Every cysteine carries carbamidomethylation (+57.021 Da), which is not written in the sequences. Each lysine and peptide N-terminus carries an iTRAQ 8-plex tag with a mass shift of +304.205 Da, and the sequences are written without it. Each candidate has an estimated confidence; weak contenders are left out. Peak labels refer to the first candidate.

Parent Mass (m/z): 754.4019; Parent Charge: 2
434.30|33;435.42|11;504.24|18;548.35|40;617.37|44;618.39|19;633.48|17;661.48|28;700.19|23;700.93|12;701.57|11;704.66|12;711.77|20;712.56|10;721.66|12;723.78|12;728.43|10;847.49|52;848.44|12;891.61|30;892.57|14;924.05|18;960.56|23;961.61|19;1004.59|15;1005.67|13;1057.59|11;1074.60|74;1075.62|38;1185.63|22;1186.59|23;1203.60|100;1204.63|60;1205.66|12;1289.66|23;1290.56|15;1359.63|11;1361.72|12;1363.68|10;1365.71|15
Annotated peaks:
mz,ion
504.24,y5
617.37,y6
847.49,y8
960.56,y9
1074.60,y10
434.30,b1
548.35,b2
661.48,b3
891.61,b5
1004.59,b6
728.43,y7-H2O
1057.59,y10-NH3
633.48,a3
435.42,b1 M+1
618.39,y6 M+1
848.44,y8 M+1
892.57,b5 M+1
1075.62,y10 M+1
Potential peptides:
* ENLTELSGGQR, probability 99%
PTMs: only the fixed ones
Molecular formula: C55[13C]7H106N19[15N]O23
Bonds covered: 5 of 10
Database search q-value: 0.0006
Protein match: Structural maintenance of chromosomes protein (Smc2, D4A5Q2)

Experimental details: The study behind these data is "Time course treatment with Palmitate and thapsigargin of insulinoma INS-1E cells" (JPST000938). Organism: Rattus rattus. Sample details: material: INS-1E insulinoma cells; strain: INS-1E. Digest: trypsin. Instrument and fragmentation method: LTQ Orbitrap Velos, CID. Fragment masses are of low resolution, good to about 0.5 m/z.